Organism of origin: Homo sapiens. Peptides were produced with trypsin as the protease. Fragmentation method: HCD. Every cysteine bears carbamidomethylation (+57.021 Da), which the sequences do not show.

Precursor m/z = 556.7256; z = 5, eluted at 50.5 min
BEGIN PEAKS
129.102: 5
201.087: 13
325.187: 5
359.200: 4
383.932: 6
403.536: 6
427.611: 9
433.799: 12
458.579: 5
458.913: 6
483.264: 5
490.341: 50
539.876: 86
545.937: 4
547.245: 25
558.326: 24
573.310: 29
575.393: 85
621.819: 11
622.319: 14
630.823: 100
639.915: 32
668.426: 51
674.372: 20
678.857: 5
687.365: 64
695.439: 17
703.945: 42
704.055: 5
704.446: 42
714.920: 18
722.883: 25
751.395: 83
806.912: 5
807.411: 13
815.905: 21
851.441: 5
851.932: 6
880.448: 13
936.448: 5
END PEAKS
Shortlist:
* KKRLNIIIVAEGAIDTQNKPITSEK 90%
Modified residues: none
Molecular formula: C122H215N35O38
Monoisotopic mass: 2778.5967 Da
Mass error: -1.8 ppm
Matched intensity: 81%
Protein match: ATP-dependent 6-phosphofructokinase, platelet type (PFKP, Q01813)
Position in protein: 263-287
Order taken from the database: R3-I7, T16-K19, P20-K25
Matched peaks: y11²⁺ = 630.823 | b9²⁺ = 539.876 | b10²⁺ = 575.393 | y14²⁺ = 751.395 | y12²⁺ = 687.365 | b12²⁺ = 668.426 | b8²⁺ = 490.341 | b13²⁺ 13C = 704.446 | b13²⁺ = 703.945 | b11²⁺ = 639.915 | y10²⁺ = 573.310 | y13²⁺ = 722.883 | y6 = 674.372 | y11-H2O²⁺ 13C = 622.319 | int. AE = 201.087 | b7²⁺ = 433.799 | y11-H2O²⁺ = 621.819 | y12³⁺ 13C = 458.913 | b10³⁺ = 383.932 | y15-H2O²⁺ = 806.912 | y16²⁺ = 851.441 | y12-NH3²⁺ = 678.857 | y12³⁺ = 458.579 | b2²⁺ = 129.102